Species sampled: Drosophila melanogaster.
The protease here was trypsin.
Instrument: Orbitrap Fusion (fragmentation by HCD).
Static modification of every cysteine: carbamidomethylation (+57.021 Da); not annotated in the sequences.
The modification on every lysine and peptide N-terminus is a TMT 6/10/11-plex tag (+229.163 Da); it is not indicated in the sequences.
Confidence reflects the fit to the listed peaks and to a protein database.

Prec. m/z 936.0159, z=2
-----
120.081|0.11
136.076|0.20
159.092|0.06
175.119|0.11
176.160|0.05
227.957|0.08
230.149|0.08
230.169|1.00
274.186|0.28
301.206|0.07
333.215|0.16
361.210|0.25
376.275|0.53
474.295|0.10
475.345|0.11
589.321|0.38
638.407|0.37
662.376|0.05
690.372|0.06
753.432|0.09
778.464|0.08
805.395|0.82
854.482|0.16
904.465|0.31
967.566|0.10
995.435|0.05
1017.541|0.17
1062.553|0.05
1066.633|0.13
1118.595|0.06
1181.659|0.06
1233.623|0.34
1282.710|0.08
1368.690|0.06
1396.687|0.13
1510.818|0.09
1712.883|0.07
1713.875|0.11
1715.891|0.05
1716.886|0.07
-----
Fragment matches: imm Y at 136.08, cleaved tag at 230.17, a1 at 333.22, b1 at 361.21, y1 at 376.28, b2 at 474.30, y2 at 475.35, b3 at 589.32, y3 at 638.41, a4 at 662.38, b4 at 690.37, y4 at 753.43, b5 at 805.40, y5 at 854.48, b6 at 904.47, y6 at 967.57, b7 at 1017.54, y7 at 1066.63, b8 at 1118.60, y8 at 1181.66, b9 at 1233.62, y9 at 1282.71, a10 at 1368.69, b10 at 1396.69, y11 at 1510.82
Proposed peptide: MLDTDVITDYVK (confidence 0.99)
Formula: C78[13C]8H141N15[15N]2O26S | Precursor error: +0.5 ppm | Share of listed intensity explained: 82% | From protein: Proteasome subunit alpha type-7-1 (Prosalpha4, P22769) | Location: 221-232 | Organism: Drosophila melanogaster | Measured neutral mass: 1870.017 Da